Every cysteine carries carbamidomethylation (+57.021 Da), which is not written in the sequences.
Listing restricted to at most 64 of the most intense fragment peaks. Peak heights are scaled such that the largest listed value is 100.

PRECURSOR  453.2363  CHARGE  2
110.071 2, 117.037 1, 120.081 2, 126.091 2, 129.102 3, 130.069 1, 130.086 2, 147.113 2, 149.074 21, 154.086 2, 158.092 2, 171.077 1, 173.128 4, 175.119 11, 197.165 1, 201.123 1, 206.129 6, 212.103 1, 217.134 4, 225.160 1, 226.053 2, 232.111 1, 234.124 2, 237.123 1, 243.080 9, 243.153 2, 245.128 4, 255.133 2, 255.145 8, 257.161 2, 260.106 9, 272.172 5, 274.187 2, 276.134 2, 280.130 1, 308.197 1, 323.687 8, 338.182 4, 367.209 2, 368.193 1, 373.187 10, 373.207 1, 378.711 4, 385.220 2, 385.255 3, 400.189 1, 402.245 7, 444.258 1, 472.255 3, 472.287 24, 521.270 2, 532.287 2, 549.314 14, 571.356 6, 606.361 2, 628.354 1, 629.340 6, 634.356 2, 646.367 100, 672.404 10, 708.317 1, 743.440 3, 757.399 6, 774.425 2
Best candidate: MQPFQVR
Confidence: 0.99
Mods: none
Formula: C40H64N12O10S
Calculated monoisotopic mass: 904.4589 Da
Taxon: Homo sapiens
Stretches of unproven order: none
What each peak is:
110.071 2 ?, 117.037 1 ?, 120.081 2 immonium F, 126.091 2 ?, 129.102 3 ?, 130.069 1 ?, 130.086 2 ?, 147.113 2 ?, 149.074 21 ?, 154.086 2 ?, 158.092 2 y1-NH3, 171.077 1 ?, 173.128 4 ?, 175.119 11 y1, 197.165 1 ?, 201.123 1 ?, 206.129 6 ?, 212.103 1 ?, 217.134 4 internal PF-CO, 225.160 1 ?, 226.053 2 ?, 232.111 1 a2, 234.124 2 ?, 237.123 1 ?, 243.080 9 b2-NH3, 243.153 2 ?, 245.128 4 internal PF, 255.133 2 ?, 255.145 8 ?, 257.161 2 y2-NH3, 260.106 9 b2, 272.172 5 ?, 274.187 2 y2, 276.134 2 internal FQ, 280.130 1 ?, 308.197 1 ?, 323.687 8 y5^2, 338.182 4 ?, 367.209 2 ?, 368.193 1 ?, 373.187 10 internal QPF, 373.207 1 ?, 378.711 4 ?, 385.220 2 y3-NH3, 385.255 3 ?, 400.189 1 ?, 402.245 7 y3, 444.258 1 ?, 472.255 3 internal PFQV, 472.287 24 ?, 521.270 2 ?, 532.287 2 y4-NH3, 549.314 14 y4, 571.356 6 ?, 606.361 2 ?, 628.354 1 ?, 629.340 6 y5-NH3, 634.356 2 ?, 646.367 100 y5, 672.404 10 ?, 708.317 1 ?, 743.440 3 ?, 757.399 6 y6-NH3, 774.425 2 y6

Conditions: The analysed material came from Homo sapiens. Sample details: clinical group: histologically normal; time: adult; material: adrenal gland; extract: SDS-PAGE gel protein fractionation; method: gel fractionation, LTQ Orbitrap Elite; fraction: 17. The digesting enzyme was trypsin. Acquired with HCD fragmentation.